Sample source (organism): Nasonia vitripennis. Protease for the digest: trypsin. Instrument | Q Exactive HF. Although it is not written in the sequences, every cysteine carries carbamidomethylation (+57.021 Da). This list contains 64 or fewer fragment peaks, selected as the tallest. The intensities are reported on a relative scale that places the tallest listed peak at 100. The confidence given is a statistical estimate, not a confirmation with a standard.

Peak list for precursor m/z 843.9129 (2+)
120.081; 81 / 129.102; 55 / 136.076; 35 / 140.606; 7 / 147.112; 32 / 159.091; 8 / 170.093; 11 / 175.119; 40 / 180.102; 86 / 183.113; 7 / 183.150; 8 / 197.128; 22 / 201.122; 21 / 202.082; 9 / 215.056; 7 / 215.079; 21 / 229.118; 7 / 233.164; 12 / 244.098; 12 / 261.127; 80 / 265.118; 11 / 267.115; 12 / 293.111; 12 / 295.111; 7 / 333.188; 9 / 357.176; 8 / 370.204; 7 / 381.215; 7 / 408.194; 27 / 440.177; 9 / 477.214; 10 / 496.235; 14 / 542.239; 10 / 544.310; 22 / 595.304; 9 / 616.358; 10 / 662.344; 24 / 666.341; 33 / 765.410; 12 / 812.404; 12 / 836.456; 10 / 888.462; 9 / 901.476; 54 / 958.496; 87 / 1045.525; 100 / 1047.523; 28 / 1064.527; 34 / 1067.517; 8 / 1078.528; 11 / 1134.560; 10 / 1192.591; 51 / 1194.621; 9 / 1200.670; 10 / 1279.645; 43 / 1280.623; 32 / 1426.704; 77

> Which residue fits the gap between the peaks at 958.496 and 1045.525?
Here the gap is 87.029, a match for serine (S) with its residue mass of 87.032.

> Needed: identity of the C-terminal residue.
R (arginine).

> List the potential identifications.
IM[+15.9949]FSFSGPAASELSAR - 0.99

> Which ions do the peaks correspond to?
120.081 is imm. F, 175.119 is y1, 183.113 is internal-LS-H2O, 197.128 is b2-CH4SO, 201.122 is internal-LS, 261.127 is b2, 267.115 is internal-M[+15.9949]F-CO, 295.111 is internal-M[+15.9949]F, 333.188 is y3, 408.194 is b3, 477.214 is b4-H2O, 662.344 is y6, 901.476 is y9, 958.496 is y10, 1045.525 is y11, 1192.591 is y12, 1279.645 is y13, 1426.704 is y14

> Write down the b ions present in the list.
b2 and b3.